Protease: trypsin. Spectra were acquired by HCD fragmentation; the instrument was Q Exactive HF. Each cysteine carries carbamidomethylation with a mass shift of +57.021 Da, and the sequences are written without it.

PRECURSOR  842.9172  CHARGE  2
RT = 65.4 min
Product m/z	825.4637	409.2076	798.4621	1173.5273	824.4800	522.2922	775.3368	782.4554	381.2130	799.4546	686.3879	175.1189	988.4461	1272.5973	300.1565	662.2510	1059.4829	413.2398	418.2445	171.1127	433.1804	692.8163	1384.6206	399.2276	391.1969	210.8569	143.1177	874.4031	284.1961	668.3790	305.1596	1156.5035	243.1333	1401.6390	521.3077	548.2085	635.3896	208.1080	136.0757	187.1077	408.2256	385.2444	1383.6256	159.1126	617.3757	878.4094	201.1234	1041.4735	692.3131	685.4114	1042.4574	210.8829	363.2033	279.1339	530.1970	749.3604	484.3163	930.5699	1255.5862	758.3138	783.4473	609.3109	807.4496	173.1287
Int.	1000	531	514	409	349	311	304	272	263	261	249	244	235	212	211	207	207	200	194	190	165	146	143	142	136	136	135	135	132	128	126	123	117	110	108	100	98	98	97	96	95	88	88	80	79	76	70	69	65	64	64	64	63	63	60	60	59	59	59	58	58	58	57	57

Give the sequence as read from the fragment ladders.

The precursor, m/z 842.9172 with charge state 2+, has neutral mass 1683.820 Da.

The y series is read from the C-terminus and starts from water plus a proton (19.018):
y? 433.1804: +414.1626 = a gap that this step does not resolve
y? 548.2085: +115.0281 = D
y? 662.2510: +114.0425 = N
y? 775.3368: +113.0858 = L/I
y? 874.4031: +99.0663 = V
y? 988.4461: +114.0430 = N
y? 1059.4829: +71.0368 = A
y? 1173.5273: +114.0444 = N
y? 1272.5973: +99.0700 = V
y? 1401.6390: +129.0417 = E
MH+ minus the last y ion: 283.19 = a gap that this step does not resolve

The b series is read from the N-terminus and starts from a proton (1.007):
b2 171.1127: +170.1054 = a gap (could be A + V, or G + L/I, in either order)
b3 284.1961: +113.0834 = L/I
b4 413.2398: +129.0437 = E

What the steps support is [170.1054]LEVNANVLND[414.1626]; they leave the rest open. L = Leu or Ile.

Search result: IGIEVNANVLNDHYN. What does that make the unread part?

The gap of 170.1054 is IG, calculated 170.106.
The gap of 414.1626 is HYN, calculated 414.165.
Peptide mass: 1683.822 Da (calculated).

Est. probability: 0.99
Marked peaks:
* 136.0757 = Y immonium
* 143.1177 = a(2)
* 171.1127 = b(2)
* 284.1961 = b(3)
* 300.1565 = internal-GIE
* 385.2444 = a(4)
* 413.2398 = b(4)
* 433.1804 = y(3)
* 530.1970 = y(4)-H2O
* 548.2085 = y(4)
* 662.2510 = y(5)
* 692.3131 = y(12)-H2O++
* 758.3138 = y(6)-NH3
* 775.3368 = y(6)
* 874.4031 = y(7)
* 988.4461 = y(8)
* 1041.4735 = y(9)-H2O
* 1042.4574 = y(9)-NH3
* 1059.4829 = y(9)
* 1156.5035 = y(10)-NH3
* 1173.5273 = y(10)
* 1272.5973 = y(11)
* 1383.6256 = y(12)-H2O
* 1384.6206 = y(12)-NH3
* 1401.6390 = y(12)